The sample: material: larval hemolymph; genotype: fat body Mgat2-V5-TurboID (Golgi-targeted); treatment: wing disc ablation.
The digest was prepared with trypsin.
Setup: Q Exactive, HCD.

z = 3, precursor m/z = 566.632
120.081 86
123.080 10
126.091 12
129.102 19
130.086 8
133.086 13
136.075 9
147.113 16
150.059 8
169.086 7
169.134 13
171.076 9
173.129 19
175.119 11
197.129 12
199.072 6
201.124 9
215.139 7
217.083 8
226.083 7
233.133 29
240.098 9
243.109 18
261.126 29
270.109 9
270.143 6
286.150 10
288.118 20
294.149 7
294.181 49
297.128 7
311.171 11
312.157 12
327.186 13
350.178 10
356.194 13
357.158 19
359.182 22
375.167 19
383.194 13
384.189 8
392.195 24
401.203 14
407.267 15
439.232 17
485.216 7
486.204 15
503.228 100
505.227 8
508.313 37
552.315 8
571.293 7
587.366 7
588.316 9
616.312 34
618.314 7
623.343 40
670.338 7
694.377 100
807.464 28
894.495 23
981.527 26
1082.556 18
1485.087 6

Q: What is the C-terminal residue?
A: K, that is, lysine.

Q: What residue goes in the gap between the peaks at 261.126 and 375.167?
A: Gap: 114.041 | Match: asparagine (N) | Residue mass: 114.043

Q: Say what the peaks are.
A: 147.113 (y1 +K), 294.181 (y2 +F), 407.267 (y3 +L), 508.313 (y4 +T), 623.343 (y5 +D), 694.377 (y6 +A), 807.464 (y7 +L), 894.495 (y8 +S), 981.527 (y9 +S), 261.126 (b2 +M[+15.9949]L), 375.167 (b3 +N), 503.228 (b4 +Q), 616.312 (b5 +I), 129.102 (y1-18), 130.086 (y1-17), 439.232 (y8-17^2+), 197.129 (b2-64), 311.171 (b3-64), 357.158 (b3-18), 485.216 (b4-18), 486.204 (b4-17), 552.315 (b5-64), 233.133 (a2), 588.316 (a5), 173.129 (internal-SL-28), 199.072 (internal-DT-18), 201.124 (internal-SL), 215.139 (internal-IT), 217.083 (internal-DT), 243.109 (internal-NQ), 270.109 (internal-ADT-18), 288.118 (internal-ADT), 356.194 (internal-LNQ), 401.203 (internal-LADT), 120.081 (imm F)

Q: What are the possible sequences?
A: M[+15.9949]LNQITSSLADTLFK
Chance of being right: 0.99

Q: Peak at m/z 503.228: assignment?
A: Peak m/z 503.228 -> b4: the first 4 residues (MLNQ), charge 1+.

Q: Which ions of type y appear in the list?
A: y1, y2, y3, y4, y5, y6, y7, y8 and y9.